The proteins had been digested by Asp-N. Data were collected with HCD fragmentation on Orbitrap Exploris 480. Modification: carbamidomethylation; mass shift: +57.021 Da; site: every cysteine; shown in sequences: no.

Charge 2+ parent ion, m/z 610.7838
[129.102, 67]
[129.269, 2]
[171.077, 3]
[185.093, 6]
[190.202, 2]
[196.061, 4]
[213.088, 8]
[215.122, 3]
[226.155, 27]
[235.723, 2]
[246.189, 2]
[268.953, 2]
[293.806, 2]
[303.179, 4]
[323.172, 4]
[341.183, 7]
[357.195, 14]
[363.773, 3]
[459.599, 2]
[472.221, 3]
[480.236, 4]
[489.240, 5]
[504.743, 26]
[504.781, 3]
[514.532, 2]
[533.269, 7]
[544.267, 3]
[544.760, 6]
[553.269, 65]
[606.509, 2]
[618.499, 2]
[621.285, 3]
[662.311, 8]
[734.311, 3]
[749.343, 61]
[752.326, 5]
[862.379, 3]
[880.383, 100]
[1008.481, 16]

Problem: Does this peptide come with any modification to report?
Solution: The answer is no.

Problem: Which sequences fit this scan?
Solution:
#1 DPKMSETERQ	99%

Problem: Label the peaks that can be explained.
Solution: 303.179 = y2 | 533.269 = y4 | 662.311 = y5 | 749.343 = y6 | 880.383 = y7 | 1008.481 = y8 | 504.743 = y8²⁺ | 553.269 = y9²⁺ | 213.088 = b2 | 341.183 = b3 | 472.221 = b4 | 862.379 = y7-H2O | 544.267 = y9-H2O²⁺ | 544.760 = y9-NH3²⁺ | 323.172 = b3-H2O | 185.093 = a2 | 226.155 = int. PK | 357.195 = int. PKM

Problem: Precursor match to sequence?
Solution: Error in ppm: +2.2 (calculated m/z 610.7824).

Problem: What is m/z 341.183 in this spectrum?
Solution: You are looking at b3 at m/z 341.183, which corresponds to the first 3 residues (DPK), charge 1+.

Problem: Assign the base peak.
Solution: Assignment for m/z 880.383: y7, i.e. the last 7 residues (MSETERQ), charge 1+.